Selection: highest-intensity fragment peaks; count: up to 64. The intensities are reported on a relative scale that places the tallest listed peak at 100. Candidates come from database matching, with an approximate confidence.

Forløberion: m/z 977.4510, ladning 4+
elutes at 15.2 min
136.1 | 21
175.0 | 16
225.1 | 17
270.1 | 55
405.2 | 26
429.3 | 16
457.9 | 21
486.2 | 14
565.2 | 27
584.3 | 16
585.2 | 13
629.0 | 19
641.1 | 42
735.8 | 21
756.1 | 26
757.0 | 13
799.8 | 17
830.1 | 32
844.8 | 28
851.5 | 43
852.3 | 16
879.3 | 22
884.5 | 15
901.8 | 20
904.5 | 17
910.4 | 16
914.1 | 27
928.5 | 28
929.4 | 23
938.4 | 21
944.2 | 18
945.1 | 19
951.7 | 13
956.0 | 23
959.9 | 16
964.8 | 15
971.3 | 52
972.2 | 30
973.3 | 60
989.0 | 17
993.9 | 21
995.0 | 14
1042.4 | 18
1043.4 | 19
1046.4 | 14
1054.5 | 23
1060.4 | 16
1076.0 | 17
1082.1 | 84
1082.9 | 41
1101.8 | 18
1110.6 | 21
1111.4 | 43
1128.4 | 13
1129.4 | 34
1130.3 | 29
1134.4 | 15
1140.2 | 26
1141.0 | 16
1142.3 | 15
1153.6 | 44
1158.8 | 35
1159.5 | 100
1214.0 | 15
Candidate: VGLYGSSPSNPHPQQHLMSSSTGSNVQSAGGTDGGGASHR
Match probability: 0.99
Next best: nothing close
Calculated mass: 3905.7736 Da
Precursor error: +0.3 ppm
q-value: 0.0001
Species: Drosophila melanogaster
Fragment matches: y1 (175.0); y6 (584.3); y7 (641.1); y8 (756.1); y9^2 (429.3); y10^2 (457.9); y11 (971.3); y11^2 (486.2); y12 (1042.4); y13 (1129.4); y13^2 (565.2); y16^2 (735.8); y20^2 (901.8); y22^2 (989.0); y23^2 (1054.5); y28^3 (904.5); y33^3 (1082.1); y36^3 (1158.8); b3 (270.1); a4 (405.2); Imm-Y (136.1); y8+i (757.0); y11+i (972.2); y13+i (1130.3)

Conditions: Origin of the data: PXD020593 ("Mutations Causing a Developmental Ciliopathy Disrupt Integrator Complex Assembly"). Species listed for the study: Drosophila melanogaster and Homo sapiens. Conditions of this sample: strain: S2. Protein cleavage by trypsin. Mass spectrometer: Orbitrap Fusion. Fragments were measured at unit resolution, so match them within 0.5 m/z.